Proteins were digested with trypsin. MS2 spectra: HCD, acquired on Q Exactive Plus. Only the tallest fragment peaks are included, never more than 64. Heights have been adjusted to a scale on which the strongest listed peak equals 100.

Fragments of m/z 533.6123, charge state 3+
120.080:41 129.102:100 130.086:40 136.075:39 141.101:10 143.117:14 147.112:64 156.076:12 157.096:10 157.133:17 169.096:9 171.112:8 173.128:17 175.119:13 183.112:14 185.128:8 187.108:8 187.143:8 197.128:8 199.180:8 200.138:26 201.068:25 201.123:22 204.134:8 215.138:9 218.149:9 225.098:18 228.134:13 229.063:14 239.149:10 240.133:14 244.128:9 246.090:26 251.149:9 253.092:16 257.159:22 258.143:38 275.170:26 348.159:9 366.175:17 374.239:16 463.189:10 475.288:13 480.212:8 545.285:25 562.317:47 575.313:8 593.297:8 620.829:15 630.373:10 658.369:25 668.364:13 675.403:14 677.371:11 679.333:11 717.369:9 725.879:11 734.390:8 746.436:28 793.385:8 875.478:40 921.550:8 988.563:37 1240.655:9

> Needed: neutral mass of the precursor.
Subtract 1.00728 from the m/z and multiply the result by 3: 1597.815 Da.

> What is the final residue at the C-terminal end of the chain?
Lysine, symbol K.

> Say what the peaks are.
147.112 = y1 +K, 275.170 = y2 +Q, 374.239 = y3 +V, 475.288 = y4 +T, 562.317 = y5 +S, 675.403 = y6 +I, 746.436 = y7 +A, 875.478 = y8 +E, 988.563 = y9 +L, 1240.655 = y11 +N(+0.98)H, 620.829 = y11^2+, 677.371 = y12^2+ +L, 734.390 = y13^2+ +N, 246.090 = b2 +MN, 129.102 = y1-18, 130.086 = y1-17, 257.159 = y2-18, 258.143 = y2-17, 545.285 = y5-17, 658.369 = y6-17, 668.364 = y12-18^2+, 725.879 = y13-17^2+, 229.063 = b2-17, 157.133 = int(AI-28), 173.128 = int(IS-28), 183.112 = int(IS-18), 185.128 = int(AI), 200.138 = int(NL-28), 201.123 = int(IS), 225.098 = int(N(+0.98)H-28), 228.134 = int(NL), 251.149 = int(HL), 253.092 = int(N(+0.98)H), 366.175 = int(LN(+0.98)H)

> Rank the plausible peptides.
{"MNLN(+0.98)HLEAISTVQK": "95%"}

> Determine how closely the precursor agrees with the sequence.
Expected m/z 533.6117; deviation +1.0 ppm.

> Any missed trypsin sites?
Count: 0.

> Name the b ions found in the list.
b2.